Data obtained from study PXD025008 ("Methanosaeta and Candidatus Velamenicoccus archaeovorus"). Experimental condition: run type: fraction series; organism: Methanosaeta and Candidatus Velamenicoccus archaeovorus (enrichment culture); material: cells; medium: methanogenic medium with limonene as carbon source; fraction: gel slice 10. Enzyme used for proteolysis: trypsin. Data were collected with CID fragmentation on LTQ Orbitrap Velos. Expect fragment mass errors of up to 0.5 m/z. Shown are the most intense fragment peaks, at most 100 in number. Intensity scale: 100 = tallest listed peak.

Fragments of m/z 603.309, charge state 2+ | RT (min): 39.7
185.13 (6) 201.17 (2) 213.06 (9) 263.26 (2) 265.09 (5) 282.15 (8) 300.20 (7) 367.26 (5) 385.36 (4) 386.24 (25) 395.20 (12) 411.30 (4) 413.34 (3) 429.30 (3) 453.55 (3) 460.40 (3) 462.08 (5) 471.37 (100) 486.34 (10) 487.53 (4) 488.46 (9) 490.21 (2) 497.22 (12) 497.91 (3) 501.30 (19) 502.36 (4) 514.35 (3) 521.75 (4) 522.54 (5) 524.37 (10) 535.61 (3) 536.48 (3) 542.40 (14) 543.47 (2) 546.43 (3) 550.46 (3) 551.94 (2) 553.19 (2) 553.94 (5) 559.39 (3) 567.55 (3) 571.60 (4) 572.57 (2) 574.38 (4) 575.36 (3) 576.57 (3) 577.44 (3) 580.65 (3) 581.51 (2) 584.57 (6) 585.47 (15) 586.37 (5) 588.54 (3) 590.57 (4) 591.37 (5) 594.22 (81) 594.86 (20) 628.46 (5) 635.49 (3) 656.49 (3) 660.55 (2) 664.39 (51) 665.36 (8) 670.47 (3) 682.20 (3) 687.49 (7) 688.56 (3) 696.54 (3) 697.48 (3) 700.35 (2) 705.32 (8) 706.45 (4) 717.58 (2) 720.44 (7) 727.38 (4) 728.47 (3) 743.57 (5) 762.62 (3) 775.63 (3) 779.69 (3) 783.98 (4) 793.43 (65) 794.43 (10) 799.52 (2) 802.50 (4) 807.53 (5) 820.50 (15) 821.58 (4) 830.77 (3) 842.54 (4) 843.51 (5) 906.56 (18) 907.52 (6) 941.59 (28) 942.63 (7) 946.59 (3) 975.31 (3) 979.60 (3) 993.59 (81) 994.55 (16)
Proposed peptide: VLSIEYDPNR
Assignment confidence: confident, 99%
Other possibilities: -
Mods: none; Backbone bonds with an ion: 6 of 9; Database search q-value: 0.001; Neutral mass: 1204.603 Da; Order taken from the database: V1-L2, P8-R10
Fragment annotation: 213.06 b2, 300.20 b3, 385.36 a4, 386.24 y3, 395.20 b4-H2O, 413.34 b4, 488.46 y8-H2O^2+, 497.22 y8^2+, 501.30 y4, 502.36 y4 iso1, 524.37 b5-H2O, 542.40 b5, 543.47 b5 iso1, 594.22 prec-H2O^2+, 664.39 y5, 665.36 y5 iso1, 687.49 b6-H2O, 688.56 b6-H2O iso1, 793.43 y6, 794.43 y6 iso1, 802.50 b7-H2O, 820.50 b7, 821.58 b7 iso1, 906.56 y7, 907.52 y7 iso1, 993.59 y8, 994.55 y8 iso1